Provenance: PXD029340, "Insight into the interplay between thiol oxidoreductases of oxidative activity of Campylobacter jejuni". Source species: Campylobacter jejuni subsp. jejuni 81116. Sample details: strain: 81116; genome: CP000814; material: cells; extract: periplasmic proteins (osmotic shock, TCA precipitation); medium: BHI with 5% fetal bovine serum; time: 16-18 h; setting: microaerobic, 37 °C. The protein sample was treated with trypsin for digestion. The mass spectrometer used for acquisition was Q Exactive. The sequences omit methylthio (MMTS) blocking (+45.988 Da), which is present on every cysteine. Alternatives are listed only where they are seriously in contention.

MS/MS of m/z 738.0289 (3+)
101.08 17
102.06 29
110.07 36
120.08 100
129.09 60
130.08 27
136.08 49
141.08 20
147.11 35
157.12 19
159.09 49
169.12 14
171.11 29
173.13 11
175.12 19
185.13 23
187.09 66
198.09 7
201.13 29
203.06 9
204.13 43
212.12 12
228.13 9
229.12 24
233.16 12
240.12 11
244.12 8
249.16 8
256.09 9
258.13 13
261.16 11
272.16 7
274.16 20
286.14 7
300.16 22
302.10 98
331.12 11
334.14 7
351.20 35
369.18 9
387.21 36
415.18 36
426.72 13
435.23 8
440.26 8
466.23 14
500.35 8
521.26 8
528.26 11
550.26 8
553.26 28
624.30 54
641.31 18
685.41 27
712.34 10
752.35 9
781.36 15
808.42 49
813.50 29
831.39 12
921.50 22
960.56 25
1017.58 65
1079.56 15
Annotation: y2 +GK 204.13; y3 +F 351.20; y4 +D 466.23; y5 +S 553.26; y6 +A 624.30; y8 +AI 808.42; y9 +L 921.50; y11 +SA 1079.56; b3 +DAD 302.10; b4 +I 415.18; b5 +L 528.26; y1-NH3 130.08; int(SAL) 272.16; int(ADI) 300.16; int(SDQ) 331.12; immonium F 120.08
Candidate: DADILFGASDQSALAIASDFGK, probability 0.99
Chemical formula: C97H150N24O35; Theoretical neutral mass: 2211.0695 Da; Mass error: -2.1 ppm; Matched intensity: 37%; Bonds covered: 11 of 21; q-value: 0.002; Neutral mass: 2211.065 Da; Residues whose order the peaks leave open: D1-D3, F6-Q11, S12-A13, A15-I16, G21-K22